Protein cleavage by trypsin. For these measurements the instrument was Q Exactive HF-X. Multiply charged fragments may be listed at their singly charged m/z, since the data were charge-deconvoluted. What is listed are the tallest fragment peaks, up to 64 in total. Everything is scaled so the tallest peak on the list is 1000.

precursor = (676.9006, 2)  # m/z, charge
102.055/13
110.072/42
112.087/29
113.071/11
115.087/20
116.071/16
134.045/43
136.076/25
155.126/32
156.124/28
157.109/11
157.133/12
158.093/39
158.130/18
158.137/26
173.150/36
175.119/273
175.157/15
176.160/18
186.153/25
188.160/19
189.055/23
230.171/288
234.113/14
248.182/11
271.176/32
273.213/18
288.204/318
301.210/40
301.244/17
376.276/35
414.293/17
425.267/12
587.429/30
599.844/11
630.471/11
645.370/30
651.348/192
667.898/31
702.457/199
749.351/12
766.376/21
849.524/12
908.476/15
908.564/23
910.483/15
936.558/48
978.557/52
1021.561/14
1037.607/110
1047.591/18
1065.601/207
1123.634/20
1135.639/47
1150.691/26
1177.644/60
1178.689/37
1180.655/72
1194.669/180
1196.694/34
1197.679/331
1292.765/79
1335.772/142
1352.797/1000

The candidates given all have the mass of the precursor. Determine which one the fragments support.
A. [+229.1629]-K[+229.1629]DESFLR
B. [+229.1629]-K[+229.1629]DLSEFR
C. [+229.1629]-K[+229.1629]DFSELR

C
Ion matches (b and y): 8 for A, 6 for B and 10 for C.

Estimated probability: 99%
Fragment annotation: 1352.797 is parent | 288.204 is y2 | 230.171 is tag ion | 175.119 is y1 | 1065.601 is b5 | 702.457 is b2 | 651.348 is y5 | 1037.607 is a5 | 936.558 is b4 | 158.093 is y1-NH3 | 1178.689 is b6 | 271.176 is y2-NH3 | 667.898 is parent-H2O++ | 587.429 is b1 | 112.087 is R-NH3 immonium | 1150.691 is a6 | 908.564 is a4 | 766.376 is y6 | 1047.591 is b5-H2O | 102.055 is E immonium | 849.524 is b3 | 749.351 is y6-NH3 | 157.109 is y1-H2O